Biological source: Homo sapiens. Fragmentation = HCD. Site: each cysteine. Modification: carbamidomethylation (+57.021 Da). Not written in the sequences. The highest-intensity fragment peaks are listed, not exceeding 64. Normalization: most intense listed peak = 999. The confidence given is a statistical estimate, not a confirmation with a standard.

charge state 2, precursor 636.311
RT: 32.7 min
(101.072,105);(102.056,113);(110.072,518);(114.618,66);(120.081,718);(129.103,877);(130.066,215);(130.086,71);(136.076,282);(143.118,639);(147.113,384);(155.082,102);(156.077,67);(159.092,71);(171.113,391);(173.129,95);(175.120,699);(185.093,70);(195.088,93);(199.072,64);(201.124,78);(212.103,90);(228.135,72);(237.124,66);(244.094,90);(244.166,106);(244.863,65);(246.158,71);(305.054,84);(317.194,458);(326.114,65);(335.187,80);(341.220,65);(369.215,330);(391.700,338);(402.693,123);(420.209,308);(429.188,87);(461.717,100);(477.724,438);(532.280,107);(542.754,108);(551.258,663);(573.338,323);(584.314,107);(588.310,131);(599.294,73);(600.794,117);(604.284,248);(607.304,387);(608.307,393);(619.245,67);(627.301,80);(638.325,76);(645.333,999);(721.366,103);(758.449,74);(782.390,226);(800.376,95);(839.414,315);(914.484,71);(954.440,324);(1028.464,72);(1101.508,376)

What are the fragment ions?
ion	m/z
y1	175.12
y2	246.16
y3	317.19
y6	588.31
y7	645.33
y8	782.39
y8++	391.70
y9	839.41
y9++	420.21
y10	954.44
y10++	477.72
y11	1101.51
y11++	551.26
y12++	600.79
b2	171.11
a2	143.12
GH internal	195.09
H immonium	110.07
F immonium	120.08

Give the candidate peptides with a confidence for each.
  AVFDGHGGVDAAR | confident, 99%

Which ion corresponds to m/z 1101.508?
m/z 1101.508 is labelled y11, which refers to the last 11 residues (FDGHGGVDAAR), charge 1+.